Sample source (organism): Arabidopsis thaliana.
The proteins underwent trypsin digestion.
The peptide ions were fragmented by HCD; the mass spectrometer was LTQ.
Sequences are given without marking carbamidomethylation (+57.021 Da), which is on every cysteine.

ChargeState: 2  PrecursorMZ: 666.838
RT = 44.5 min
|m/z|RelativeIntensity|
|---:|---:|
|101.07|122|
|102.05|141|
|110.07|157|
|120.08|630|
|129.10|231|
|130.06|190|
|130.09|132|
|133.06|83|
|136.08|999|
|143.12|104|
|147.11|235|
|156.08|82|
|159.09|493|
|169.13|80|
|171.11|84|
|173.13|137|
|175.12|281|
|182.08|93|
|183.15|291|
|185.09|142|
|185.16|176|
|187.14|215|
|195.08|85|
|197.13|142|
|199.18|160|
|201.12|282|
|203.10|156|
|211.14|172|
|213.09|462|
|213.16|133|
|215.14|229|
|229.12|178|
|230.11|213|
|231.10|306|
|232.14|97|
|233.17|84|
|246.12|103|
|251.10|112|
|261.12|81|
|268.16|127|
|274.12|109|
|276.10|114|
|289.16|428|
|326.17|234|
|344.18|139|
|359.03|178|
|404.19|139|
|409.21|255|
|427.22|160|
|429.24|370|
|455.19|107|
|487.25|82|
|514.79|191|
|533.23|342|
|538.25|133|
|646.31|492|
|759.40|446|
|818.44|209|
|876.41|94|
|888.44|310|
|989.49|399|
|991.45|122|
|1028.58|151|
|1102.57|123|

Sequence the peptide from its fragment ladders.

The uncharged mass of the precursor at m/z 666.838 (2+) is 1331.661 Da.

The y ladder begins at 19.018 (water plus a proton) and is read from the C-terminus:
y1 175.12: +156.10 = R
y2 289.16: +114.04 = N
y3 404.19: +115.03 = D
y4 533.23: +129.04 = E
y5 646.31: +113.08 = L/I
y6 759.40: +113.09 = L/I
y7 888.44: +129.04 = E
y8 989.49: +101.05 = T
y9 1102.57: +113.08 = L/I
Gap between the last y ion and the whole peptide (MH+): 230.10 = maybe E + T, or M + V; order not shown

For the b series, read from the N-terminus and start from a proton (1.007):
b2 231.10: +230.09 = maybe E + T, or M + V; order not shown
b3 344.18: +113.08 = L/I

What the steps support is (230.09 Da)LTELLEDNR; they leave the rest open. Each L may be isoleucine.

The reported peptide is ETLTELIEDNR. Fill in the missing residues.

230.09 = ET (calculated 230.090)
Peptide mass: 1331.657 Da (calculated).

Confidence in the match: 99%
Fragment matches:
a1+ 102.05
y1+ 175.12
a2+ 203.10
b2-H2O+ 213.09
b2+ 231.10
y2+ 289.16
b3-H2O+ 326.17
b3+ 344.18
y3+ 404.19
b4-H2O+ 427.22
y4+ 533.23
y5+ 646.31
y6+ 759.40
y7+ 888.44
y8+ 989.49
y9+ 1102.57